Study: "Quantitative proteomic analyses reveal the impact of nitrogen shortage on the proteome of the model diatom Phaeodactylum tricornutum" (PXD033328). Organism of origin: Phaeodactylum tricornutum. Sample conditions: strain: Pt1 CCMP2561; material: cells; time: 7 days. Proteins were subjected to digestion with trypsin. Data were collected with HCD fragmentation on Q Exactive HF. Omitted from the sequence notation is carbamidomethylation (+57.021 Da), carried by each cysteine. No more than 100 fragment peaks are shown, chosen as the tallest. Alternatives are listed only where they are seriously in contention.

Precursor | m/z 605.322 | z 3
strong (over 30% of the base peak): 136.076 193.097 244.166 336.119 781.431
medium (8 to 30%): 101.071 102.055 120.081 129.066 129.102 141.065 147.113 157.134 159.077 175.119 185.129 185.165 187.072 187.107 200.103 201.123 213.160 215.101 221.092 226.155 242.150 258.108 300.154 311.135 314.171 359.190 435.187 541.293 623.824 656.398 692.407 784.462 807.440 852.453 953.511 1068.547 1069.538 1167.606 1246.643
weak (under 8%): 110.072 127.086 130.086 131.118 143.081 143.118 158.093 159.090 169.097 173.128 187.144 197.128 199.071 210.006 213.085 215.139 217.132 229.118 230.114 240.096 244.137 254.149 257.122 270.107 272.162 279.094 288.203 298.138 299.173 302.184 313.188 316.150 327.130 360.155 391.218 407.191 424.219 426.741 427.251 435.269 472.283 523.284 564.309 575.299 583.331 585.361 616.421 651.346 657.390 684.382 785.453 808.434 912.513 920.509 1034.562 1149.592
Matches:
  GYDVVIVDTAPTGHTLR (confidence 0.99)
Modifications: none
Calculated mass: 1812.9370 Da
Share of listed intensity explained: 30%
Bonds covered: 12 of 16
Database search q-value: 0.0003
From protein: AAA+ ATPase domain-containing protein (PTTT1_LOCUS27488, A0A8J9T7K3)
Residues: 243-259
Taxon: Phaeodactylum tricornutum
Neutral mass: 1812.944 Da
Order taken from the database: G1-Y2, V5-I6, G13-T15
Fragment ions:
- 193.10: a2
- 781.43: y7
- 136.08: imm(Y)
- 336.12: b3
- 175.12: y1
- 221.09: b2
- 1068.55: y10
- 1167.61: y11
- 953.51: y9
- 435.19: b4
- 314.17: int. DVV
- 298.14: int. VDT-H2O
- 288.20: y2
- 391.22: y7++
- 407.19: a4
- 583.33: y5
- 1149.59: y11-H2O
- 684.38: y6
- 110.07: imm(H)
- 426.74: y8++
- 316.15: int. VDT
- 575.30: y11-H2O++
- 158.09: y1-NH3